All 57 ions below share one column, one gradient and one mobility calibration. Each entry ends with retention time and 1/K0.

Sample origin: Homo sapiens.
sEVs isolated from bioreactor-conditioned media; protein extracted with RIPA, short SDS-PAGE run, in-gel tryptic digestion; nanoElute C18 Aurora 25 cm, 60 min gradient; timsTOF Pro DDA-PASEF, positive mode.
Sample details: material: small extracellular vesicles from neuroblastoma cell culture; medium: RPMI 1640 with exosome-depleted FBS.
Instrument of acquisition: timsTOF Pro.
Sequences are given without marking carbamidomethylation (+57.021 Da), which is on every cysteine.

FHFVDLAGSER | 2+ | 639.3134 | 28.7 min | 0.930
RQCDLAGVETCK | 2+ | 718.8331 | 12.3 min | 0.973
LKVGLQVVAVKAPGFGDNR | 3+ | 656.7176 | 33.3 min | 0.943
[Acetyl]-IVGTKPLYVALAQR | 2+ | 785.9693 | 44.3 min | 1.089
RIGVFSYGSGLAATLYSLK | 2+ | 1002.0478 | 47.8 min | 1.209
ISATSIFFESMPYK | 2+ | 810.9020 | 47.8 min | 1.056
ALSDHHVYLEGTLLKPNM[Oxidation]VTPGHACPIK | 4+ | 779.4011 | 27.8 min | 1.019
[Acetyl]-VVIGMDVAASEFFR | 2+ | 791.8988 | 55.0 min | 1.032
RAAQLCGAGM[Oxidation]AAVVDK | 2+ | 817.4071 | 14.5 min | 1.063
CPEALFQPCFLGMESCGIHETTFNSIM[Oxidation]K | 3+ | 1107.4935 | 43.5 min | 1.100
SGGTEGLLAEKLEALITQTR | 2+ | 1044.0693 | 51.4 min | 1.290
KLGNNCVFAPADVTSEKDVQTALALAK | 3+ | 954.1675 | 39.8 min | 1.127
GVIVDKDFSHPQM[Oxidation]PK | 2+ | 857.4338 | 16.9 min | 1.109
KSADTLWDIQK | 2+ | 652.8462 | 24.1 min | 0.951
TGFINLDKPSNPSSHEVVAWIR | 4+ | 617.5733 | 36.9 min | 0.941
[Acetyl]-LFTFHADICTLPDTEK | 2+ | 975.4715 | 47.8 min | 1.182
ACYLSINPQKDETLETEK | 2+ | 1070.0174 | 27.3 min | 1.217
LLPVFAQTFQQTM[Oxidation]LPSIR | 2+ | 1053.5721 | 51.6 min | 1.302
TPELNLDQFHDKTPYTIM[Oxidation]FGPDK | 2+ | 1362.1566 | 39.2 min | 1.337
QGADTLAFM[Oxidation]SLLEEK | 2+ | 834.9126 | 43.5 min | 1.080
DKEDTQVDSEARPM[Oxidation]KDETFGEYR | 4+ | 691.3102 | 16.7 min | 0.927
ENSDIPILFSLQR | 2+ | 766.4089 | 47.8 min | 1.025
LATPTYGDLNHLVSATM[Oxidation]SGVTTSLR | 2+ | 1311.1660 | 44.2 min | 1.337
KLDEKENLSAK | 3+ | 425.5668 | 9.2 min | 0.759
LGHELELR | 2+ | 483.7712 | 16.4 min | 0.854
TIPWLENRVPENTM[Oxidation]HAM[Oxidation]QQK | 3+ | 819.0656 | 25.7 min | 1.009
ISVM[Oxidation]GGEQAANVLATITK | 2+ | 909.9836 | 41.4 min | 1.121
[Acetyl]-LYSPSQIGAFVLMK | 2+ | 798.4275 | 56.5 min | 1.043
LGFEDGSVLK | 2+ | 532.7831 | 30.6 min | 0.856
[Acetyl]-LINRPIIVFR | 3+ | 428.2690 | 42.3 min | 0.805
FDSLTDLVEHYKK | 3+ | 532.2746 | 33.3 min | 0.820
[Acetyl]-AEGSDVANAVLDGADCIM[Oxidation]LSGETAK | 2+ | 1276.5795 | 44.2 min | 1.334
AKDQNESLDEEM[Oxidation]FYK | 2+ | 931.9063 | 20.8 min | 1.101
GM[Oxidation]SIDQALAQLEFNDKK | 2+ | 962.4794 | 37.3 min | 1.243
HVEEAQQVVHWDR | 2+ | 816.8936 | 17.5 min | 1.091
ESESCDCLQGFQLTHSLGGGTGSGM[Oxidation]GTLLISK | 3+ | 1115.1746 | 40.8 min | 1.076
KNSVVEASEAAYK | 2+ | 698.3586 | 13.6 min | 0.967
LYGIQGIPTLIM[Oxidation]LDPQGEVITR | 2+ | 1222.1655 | 55.6 min | 1.335
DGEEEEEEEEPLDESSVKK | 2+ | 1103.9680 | 18.5 min | 1.196
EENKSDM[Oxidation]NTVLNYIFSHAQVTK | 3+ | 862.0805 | 42.2 min | 1.065
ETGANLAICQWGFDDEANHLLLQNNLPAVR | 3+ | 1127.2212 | 51.0 min | 1.072
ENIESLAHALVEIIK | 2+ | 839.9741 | 55.7 min | 1.140
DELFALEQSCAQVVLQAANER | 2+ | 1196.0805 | 52.0 min | 1.296
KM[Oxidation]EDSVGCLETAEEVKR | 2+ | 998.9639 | 17.0 min | 1.140
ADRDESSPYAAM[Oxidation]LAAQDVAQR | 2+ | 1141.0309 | 25.1 min | 1.218
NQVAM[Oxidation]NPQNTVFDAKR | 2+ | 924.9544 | 20.3 min | 1.120
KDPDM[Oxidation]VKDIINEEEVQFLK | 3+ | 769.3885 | 39.8 min | 0.932
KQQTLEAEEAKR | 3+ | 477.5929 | 7.6 min | 0.792
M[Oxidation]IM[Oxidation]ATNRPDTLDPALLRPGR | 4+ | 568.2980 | 27.1 min | 0.883
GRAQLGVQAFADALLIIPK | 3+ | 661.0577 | 54.4 min | 0.968
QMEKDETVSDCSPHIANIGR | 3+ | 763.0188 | 19.5 min | 0.995
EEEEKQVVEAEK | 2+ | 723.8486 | 10.4 min | 0.981
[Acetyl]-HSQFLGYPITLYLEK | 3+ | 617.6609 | 50.6 min | 0.904
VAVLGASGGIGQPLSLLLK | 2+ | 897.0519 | 54.4 min | 1.142
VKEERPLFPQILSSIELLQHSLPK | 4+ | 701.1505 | 54.1 min | 0.979
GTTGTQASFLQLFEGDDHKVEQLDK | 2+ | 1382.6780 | 41.5 min | 1.368
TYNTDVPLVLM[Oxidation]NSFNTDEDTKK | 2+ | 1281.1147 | 37.6 min | 1.396